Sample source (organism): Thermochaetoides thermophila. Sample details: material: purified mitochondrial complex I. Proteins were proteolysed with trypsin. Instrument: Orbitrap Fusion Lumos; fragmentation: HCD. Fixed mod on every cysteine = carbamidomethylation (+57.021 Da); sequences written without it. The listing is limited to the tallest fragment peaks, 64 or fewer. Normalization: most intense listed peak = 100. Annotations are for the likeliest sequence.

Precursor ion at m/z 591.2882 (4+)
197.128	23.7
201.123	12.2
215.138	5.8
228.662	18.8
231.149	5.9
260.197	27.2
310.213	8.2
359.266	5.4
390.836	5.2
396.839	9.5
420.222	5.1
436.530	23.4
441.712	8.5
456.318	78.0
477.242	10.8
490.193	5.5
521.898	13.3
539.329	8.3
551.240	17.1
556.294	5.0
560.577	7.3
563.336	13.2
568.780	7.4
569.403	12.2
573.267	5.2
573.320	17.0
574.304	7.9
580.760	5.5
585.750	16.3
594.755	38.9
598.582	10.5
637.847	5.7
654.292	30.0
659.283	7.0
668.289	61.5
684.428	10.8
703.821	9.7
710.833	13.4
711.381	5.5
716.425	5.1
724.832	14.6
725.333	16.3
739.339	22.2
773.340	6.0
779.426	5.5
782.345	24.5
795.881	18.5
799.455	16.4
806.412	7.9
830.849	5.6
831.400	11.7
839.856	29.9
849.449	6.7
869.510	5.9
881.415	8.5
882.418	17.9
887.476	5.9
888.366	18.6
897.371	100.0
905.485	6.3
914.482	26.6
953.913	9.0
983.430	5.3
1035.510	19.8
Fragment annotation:
| m/z | ion |
|---|---|
| 260.197 | y2 +IK |
| 359.266 | y3 +V |
| 456.318 | y4 +P |
| 228.662 | y4++ |
| 569.403 | y5 +L |
| 684.428 | y6 +D |
| 799.455 | y7 +D |
| 914.482 | y8 +D |
| 551.240 | b8++ |
| 594.755 | b9++ +S |
| 396.839 | b9+++ |
| 668.289 | b10++ +F |
| 724.832 | b11++ +L |
| 782.345 | b12++ +D |
| 521.898 | b12+++ |
| 839.856 | b13++ +D |
| 897.371 | b14++ +D |
| 598.582 | b14+++ |
| 953.913 | b15++ +L |
| 739.339 | b18+++ +PVI |
| 585.750 | b9-H2O++ |
| 659.283 | b10-H2O++ |
| 773.340 | b12-H2O++ |
| 830.849 | b13-H2O++ |
| 888.366 | b14-H2O++ |
| 197.128 | int(PV) |
| 310.213 | int(LPV) |
| 725.333 | b11++ isotope |
Rank 1: DYDREREHSFLDDDLPVIK (0.99)
PTMs: none | Chemical formula: C103H156N28O36 | Theoretical neutral mass: 2361.1237 Da | Cleavages seen: 11 of 18 | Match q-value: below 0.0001 | Taxon: Chaetomium thermophilum | Order not shown by the fragments: D1-H8